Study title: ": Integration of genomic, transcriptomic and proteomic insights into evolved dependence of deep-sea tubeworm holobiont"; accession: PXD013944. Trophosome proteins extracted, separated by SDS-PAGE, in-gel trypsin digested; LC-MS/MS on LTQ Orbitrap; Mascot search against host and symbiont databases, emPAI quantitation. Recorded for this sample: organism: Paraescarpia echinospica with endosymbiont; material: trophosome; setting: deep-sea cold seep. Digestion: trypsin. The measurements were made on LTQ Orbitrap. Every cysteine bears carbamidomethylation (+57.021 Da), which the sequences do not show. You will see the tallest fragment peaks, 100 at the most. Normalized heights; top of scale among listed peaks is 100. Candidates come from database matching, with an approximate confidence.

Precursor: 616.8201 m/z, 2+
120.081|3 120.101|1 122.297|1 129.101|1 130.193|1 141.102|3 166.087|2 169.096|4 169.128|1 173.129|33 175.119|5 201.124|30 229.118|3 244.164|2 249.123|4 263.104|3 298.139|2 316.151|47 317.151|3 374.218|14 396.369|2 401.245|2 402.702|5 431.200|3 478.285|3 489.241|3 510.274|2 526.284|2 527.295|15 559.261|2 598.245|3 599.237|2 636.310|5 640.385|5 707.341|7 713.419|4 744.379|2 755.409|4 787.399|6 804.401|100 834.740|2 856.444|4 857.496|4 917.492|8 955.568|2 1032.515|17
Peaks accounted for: 120.081 = Imm-F, 141.102 = int. PA-CO, 169.096 = int. PA, 173.129 = a2, 175.119 = y1, 201.124 = b2, 229.118 = int. ID, 263.104 = int. FD, 298.139 = b3-H2O, 316.151 = b3, 374.218 = y3, 402.702 = y7++, 489.241 = y4, 526.284 = b5, 636.310 = y5, 707.341 = y6, 744.379 = b7, 804.401 = y7, 917.492 = y8, 1032.515 = y9
Sequence: SIDIPAFDQAR - very strong
Modifications: none
Calculated monoisotopic mass: 1231.6197 Da
Intensity explained: 79%
Cleavages seen: 8 of 10
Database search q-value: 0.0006
Precursor neutral mass: 1231.626 Da
Order not fixed by the main ion series: S1-I2, Q9-A10